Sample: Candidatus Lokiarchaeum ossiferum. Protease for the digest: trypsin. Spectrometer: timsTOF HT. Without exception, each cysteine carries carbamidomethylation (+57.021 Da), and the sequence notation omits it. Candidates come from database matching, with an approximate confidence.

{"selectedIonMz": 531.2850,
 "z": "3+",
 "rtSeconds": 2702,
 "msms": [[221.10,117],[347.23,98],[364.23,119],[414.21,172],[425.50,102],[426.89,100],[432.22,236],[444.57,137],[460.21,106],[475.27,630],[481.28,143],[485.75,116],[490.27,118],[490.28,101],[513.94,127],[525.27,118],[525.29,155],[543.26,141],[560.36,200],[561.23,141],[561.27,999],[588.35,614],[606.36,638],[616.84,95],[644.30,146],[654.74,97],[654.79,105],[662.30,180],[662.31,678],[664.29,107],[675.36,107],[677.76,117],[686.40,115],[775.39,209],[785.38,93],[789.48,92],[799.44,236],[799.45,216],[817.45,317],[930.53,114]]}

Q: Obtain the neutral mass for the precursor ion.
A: 1590.833 Da, i.e. (m/z − 1.00728) × 3.

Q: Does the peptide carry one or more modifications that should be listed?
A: No, none.

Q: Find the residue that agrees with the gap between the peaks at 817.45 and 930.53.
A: Here the gap is 113.08, a match for leucine or isoleucine (L/I) with its residue mass of 113.08.

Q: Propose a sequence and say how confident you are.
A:
1. EILHLPNLTEEQR (99%)

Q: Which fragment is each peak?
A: 414.21 = y(3)-H2O, 432.22 = y(3), 475.27 = b(4)-H2O, 525.27 = parent-H2O+++, 543.26 = y(4)-H2O, 561.27 = y(4), 588.35 = b(5)-H2O, 606.36 = b(5), 644.30 = y(5)-H2O, 662.31 = y(5), 675.36 = y(11)++, 775.39 = y(6), 799.45 = b(7)-H2O, 817.45 = b(7), 930.53 = b(8)